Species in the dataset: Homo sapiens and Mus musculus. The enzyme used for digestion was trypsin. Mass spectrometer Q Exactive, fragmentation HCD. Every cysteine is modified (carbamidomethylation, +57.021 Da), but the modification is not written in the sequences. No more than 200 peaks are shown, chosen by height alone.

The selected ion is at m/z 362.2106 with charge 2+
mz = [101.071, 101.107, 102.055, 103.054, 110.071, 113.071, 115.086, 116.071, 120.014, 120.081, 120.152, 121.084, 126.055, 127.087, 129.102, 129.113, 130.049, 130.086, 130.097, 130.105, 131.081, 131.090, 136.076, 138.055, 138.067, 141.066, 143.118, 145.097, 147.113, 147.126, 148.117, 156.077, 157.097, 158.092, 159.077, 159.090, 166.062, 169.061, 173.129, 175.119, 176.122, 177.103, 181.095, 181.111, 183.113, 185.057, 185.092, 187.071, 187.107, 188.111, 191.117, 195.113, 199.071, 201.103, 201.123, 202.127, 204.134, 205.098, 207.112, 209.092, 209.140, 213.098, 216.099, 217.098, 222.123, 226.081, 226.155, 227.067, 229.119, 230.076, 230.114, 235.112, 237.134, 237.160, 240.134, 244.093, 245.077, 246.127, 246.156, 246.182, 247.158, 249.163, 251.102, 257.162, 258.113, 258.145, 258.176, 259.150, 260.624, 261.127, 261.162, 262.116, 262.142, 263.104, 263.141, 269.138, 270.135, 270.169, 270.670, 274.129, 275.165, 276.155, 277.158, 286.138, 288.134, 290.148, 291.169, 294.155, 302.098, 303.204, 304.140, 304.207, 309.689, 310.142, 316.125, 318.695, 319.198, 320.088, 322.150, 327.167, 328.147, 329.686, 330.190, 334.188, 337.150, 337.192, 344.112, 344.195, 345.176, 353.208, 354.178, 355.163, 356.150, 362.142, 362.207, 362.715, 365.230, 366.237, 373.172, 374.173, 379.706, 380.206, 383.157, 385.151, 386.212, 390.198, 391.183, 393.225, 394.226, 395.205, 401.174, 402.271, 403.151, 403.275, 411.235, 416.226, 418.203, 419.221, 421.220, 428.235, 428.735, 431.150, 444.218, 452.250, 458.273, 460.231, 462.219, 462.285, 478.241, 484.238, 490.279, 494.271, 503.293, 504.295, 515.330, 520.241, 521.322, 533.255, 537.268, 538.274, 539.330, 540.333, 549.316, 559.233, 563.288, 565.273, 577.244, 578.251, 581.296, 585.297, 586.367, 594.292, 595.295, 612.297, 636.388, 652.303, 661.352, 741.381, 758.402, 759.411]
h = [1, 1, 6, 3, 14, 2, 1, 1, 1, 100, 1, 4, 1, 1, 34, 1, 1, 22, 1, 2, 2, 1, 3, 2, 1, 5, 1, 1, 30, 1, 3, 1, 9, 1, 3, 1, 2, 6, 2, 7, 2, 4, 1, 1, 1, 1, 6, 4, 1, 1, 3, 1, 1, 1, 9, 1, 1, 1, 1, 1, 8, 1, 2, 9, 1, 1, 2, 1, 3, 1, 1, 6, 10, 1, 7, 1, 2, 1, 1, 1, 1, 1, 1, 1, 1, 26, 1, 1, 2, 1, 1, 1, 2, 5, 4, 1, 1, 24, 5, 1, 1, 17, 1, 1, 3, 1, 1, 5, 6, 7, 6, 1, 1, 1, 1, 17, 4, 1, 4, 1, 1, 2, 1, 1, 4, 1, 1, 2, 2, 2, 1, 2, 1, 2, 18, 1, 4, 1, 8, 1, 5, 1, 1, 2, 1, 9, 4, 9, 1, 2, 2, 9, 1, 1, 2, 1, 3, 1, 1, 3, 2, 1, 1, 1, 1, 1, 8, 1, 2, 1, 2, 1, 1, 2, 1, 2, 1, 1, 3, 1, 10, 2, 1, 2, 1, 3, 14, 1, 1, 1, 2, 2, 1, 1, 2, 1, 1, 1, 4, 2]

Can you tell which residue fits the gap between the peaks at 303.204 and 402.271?
The spacing comes out at 99.067. That corresponds to valine (V), residue mass 99.068.

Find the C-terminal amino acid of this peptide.
Lysine [K].

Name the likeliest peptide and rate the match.
SPHVGVK, probability 99%

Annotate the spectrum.
129.102 → y1-18
147.113 → y1
270.169 → y5^2+
130.086 → y1-17
318.695 → y6^2+
110.071 → Imm-H
539.330 → y5
157.097 → a2
393.225 → a4
402.271 → y4
303.204 → y3
304.140 → b3-18
185.092 → b2
294.155 → a3
270.670 → y5^2+ isotope
322.150 → b3
319.198 → y6^2+ isotope
148.117 → y1 isotope
353.208 → prec-18^2+
540.333 → y5 isotope
478.241 → b5
490.279 → internal-PHVGV
636.388 → y6
421.220 → b4
403.275 → y4 isotope
460.231 → b5-18
246.182 → y2
394.226 → a4 isotope
101.107 → Imm-K
334.188 → internal-PHV
304.207 → y3 isotope

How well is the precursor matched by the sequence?
Calculated m/z 362.2110 implies an error of -1.2 ppm.

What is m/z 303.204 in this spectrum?
m/z 303.204 represents y3, namely the last 3 residues (GVK), charge 1+.